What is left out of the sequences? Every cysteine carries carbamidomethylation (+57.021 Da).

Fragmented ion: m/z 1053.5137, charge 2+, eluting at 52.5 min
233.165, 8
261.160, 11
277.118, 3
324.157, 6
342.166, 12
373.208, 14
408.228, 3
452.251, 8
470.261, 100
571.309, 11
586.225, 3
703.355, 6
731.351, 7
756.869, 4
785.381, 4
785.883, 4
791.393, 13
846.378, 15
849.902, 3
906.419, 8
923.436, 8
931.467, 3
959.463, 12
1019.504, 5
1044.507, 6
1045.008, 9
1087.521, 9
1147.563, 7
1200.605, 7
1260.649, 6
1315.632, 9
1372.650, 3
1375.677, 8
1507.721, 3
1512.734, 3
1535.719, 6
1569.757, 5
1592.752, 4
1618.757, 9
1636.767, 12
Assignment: FLFEGHDIQIDGYTPPEK
Certainty: 0.99
Runners-up: n/a
Chemical formula: C98H140N22O30; Precursor error: +1.1 ppm; Backbone bonds with an ion: 14 of 17; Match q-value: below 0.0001; Observed mass: 2105.013 Da; Stretches of unproven order: F1-L2, P16-K18
Assignments:
233.165, 8 a2
261.160, 11 b2
277.118, 3 internal-FE
324.157, 6 internal-PPE
342.166, 12 none
373.208, 14 y3
408.228, 3 b3
452.251, 8 y4-H2O
470.261, 100 y4
571.309, 11 y5
586.225, 3 none
703.355, 6 a6
731.351, 7 b6
756.869, 4 y13²⁺
785.381, 4 y14²⁺
785.883, 4 y14²⁺ isotope
791.393, 13 y7
846.378, 15 b7
849.902, 3 y15²⁺
906.419, 8 y8
923.436, 8 y16²⁺
931.467, 3 a8
959.463, 12 b8
1019.504, 5 y9
1044.507, 6 precursor-H2O²⁺
1045.008, 9 precursor-NH3²⁺
1087.521, 9 b9
1147.563, 7 y10
1200.605, 7 b10
1260.649, 6 y11
1315.632, 9 b11
1372.650, 3 b12
1375.677, 8 y12
1507.721, 3 a13
1512.734, 3 y13
1535.719, 6 b13
1569.757, 5 y14
1592.752, 4 none
1618.757, 9 b14-H2O
1636.767, 12 b14

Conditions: The sample was prepared from Photorhabdus laumondii. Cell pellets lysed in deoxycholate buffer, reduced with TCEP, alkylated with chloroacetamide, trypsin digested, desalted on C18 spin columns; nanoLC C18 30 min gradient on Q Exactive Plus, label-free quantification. Protein cleavage by trypsin.